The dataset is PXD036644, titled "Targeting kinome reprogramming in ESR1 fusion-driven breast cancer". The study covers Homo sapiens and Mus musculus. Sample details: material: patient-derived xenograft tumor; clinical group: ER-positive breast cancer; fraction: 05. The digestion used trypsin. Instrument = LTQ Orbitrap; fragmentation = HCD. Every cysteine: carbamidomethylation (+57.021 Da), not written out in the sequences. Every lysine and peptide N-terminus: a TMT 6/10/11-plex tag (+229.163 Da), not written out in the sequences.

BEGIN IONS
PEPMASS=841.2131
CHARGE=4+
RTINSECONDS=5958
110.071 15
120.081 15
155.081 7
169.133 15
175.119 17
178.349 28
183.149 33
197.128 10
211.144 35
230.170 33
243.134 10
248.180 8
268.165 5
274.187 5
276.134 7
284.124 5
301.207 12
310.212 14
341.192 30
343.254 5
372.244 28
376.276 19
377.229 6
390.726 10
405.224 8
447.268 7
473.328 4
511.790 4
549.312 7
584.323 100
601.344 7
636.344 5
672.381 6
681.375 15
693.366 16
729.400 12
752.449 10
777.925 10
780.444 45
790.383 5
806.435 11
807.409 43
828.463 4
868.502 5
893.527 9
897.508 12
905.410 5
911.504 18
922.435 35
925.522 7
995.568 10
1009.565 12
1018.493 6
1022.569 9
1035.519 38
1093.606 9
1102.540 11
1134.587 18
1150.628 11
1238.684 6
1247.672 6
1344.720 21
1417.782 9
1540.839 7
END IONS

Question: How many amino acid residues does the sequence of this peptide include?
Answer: It has 31 residues.

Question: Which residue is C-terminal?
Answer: R = arginine.

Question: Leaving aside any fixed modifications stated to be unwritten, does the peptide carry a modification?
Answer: The answer is no.

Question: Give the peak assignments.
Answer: 175.12 y1+ +R, 274.19 y2+ +V, 549.31 y4+ +FQ, 636.34 y5+ +S, 693.37 y6+ +G, 807.41 y7+ +N, 922.44 y8+ +D, 1035.52 y9+ +L, 1134.59 y10+ +V, 1344.72 y12+ +PL, 1540.84 y14+ +PV, 301.21 b1+ +A, 372.24 b2+ +A, 584.32 b4+ +PD, 681.38 b5+ +P, 780.44 b6+ +V, 893.53 b7+ +L, 1022.57 b8+ +E, 1093.61 b9+ +A, 1150.63 b10+ +G, 1247.67 b11+ +P, 1417.78 b13+ +VA, 777.93 b14++ +H, 806.44 b15++ +G, 911.50 b17++ +PL, 1009.57 b19++ +PV, 790.38 y7-NH3+, 905.41 y8-NH3+, 1018.49 y9-NH3+, 752.45 a6+, 155.08 internal GP, 169.13 internal PV-CO, 183.15 internal PL-CO, 197.13 internal PV, 211.14 internal PL, 243.13 internal LE, 268.17 internal PVA, 276.13 internal FQ, 284.12 internal APD, 310.21 internal PVL, 405.22 internal PVAH, 110.07 imm. H, 120.08 imm. F, 230.17 tag ion

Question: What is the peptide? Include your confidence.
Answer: AAPDPVLEAGPVAHGPLPVPLVLDNGSFQVR
Probability correct: 0.99

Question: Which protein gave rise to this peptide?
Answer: Actin-related protein 5 (ACTR5, Q9H9F9, Homo sapiens), residues 13 to 43.

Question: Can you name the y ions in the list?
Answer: y1, y2, y4, y5, y6, y7, y8, y9, y10, y12 and y14.

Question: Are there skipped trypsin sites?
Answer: There are none.